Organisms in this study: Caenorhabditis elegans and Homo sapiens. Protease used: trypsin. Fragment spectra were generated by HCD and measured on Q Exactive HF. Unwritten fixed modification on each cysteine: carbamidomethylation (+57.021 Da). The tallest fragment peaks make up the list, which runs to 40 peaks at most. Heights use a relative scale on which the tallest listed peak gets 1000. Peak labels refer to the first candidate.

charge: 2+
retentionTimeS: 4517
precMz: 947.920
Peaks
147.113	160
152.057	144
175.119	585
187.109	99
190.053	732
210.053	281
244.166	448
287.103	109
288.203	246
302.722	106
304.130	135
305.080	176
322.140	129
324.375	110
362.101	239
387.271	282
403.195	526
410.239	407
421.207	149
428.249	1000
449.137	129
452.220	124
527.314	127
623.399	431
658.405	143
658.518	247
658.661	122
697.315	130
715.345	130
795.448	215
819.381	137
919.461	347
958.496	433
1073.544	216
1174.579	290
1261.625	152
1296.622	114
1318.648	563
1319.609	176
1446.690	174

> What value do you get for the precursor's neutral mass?
1893.825 Da, obtained as 2 × (m/z − 1.00728).

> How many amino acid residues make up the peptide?
The peptide is 17 residues long.

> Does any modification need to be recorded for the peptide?
Yes, specifically acetylation on the N-terminus and oxidation on M1.

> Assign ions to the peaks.
175.119 -> y1, 190.053 -> b1, 288.203 -> y2, 305.080 -> b2, 362.101 -> b3, 387.271 -> y3, 449.137 -> b4, 623.399 -> y5, 715.345 -> y13-NH3(2+), 795.448 -> y7, 1073.544 -> y9, 1174.579 -> y10, 1261.625 -> y11, 1318.648 -> y12, 1446.690 -> y13

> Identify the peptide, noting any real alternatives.
(ac)-M(ox)DGSQGSTDYGDHVVLR
ID confidence: near certain

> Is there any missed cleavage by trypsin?
No, none.

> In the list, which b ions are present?
b1, b2, b3 and b4.

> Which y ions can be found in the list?
y1, y2, y3, y5, y7, y9, y10, y11, y12 and y13.

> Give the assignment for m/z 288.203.
m/z 288.203 is y2: the last 2 residues (LR), charge 1+.